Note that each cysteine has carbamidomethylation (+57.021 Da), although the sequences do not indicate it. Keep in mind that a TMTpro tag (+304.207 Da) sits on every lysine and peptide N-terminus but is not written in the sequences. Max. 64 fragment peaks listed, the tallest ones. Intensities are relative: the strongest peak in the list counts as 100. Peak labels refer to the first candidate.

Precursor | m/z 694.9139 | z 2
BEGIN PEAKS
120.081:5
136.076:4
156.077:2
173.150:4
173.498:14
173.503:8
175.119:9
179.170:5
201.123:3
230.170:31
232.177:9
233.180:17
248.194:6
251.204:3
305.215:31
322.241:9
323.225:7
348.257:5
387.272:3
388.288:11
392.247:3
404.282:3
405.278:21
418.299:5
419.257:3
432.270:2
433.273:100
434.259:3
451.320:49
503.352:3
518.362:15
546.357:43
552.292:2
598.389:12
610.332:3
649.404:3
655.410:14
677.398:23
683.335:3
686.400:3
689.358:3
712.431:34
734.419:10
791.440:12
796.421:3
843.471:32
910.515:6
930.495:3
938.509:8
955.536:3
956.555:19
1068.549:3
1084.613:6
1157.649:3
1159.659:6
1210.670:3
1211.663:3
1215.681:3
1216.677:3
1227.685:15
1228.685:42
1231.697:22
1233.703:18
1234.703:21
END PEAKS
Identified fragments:
451.320,y1 +K
598.389,y2 +F
655.410,y3 +G
712.431,y4 +G
843.471,y5 +M
956.555,y6 +I
433.273,b1 +Q
546.357,b2 +I
677.398,b3 +M
734.419,b4 +G
791.440,b5 +G
938.509,b6 +F
405.278,a1
518.362,a2
649.404,a3
910.515,a6
686.400,parent-NH3 2+
120.081,imm. F
305.215,tag ion
Leading candidate: QIMGGFK
P(correct): 99%
Not ruled out: -
Monoisotopic mass: 1387.8143 Da
Error: -0.7 ppm
Intensity explained: 56%
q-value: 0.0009
Organism: Rattus norvegicus
Measured neutral mass: 1387.813 Da
Residues the ladder does not order: none

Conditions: Sample species: Rattus norvegicus. Sample conditions: material: whole brain. The protease used was trypsin. Spectra were acquired by HCD fragmentation; the instrument was Orbitrap Fusion.